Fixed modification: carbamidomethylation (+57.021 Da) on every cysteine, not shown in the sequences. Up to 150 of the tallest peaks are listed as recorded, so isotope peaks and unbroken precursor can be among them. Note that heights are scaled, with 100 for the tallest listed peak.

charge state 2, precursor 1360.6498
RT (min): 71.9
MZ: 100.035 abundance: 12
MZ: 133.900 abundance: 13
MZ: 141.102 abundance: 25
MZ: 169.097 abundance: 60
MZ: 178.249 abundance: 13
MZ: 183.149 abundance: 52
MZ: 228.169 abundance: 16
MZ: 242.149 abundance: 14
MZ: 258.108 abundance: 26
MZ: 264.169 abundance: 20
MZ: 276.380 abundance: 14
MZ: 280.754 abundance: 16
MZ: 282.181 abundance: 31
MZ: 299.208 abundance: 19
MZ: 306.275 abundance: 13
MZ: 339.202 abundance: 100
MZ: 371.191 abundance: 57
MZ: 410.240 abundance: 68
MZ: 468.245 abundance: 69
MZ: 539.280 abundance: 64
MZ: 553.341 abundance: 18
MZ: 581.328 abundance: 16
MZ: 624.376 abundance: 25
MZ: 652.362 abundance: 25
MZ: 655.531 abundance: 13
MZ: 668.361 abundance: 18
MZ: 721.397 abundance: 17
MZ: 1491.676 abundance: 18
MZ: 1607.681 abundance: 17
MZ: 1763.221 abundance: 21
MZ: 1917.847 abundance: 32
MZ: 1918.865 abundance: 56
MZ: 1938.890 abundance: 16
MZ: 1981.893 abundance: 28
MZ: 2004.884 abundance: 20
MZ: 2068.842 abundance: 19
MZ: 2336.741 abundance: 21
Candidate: APLQELSPAEEEALRM(+15.99)DFTSNGWL [90%]
Modifications: oxidation on M16
Calculated mass: 2719.2799 Da
Mass error: +1.9 ppm
Matched intensity: 54%
Precursor neutral mass: 2719.285 Da
Residues the ladder does not order: A1-P2, P8-L24
Assignments: 339.202 internal-PLQ | 468.245 internal-PLQE | 410.240 b4 | 539.280 b5 | 169.097 b2 | 371.191 internal-LQE | 282.181 b3 | 1981.893 y17 | 141.102 a2 | 652.362 b6 | 264.169 b3-H2O | 668.361 internal-PLQELS | 581.328 internal-PLQEL

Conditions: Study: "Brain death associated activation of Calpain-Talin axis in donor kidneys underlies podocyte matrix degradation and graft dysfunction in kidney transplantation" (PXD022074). The sample was sourced from Homo sapiens. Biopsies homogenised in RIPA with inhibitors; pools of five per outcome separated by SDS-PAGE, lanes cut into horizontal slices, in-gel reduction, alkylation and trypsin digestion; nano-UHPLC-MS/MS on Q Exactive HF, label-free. Proteins were proteolysed with trypsin. Which instrument? Q Exactive HF.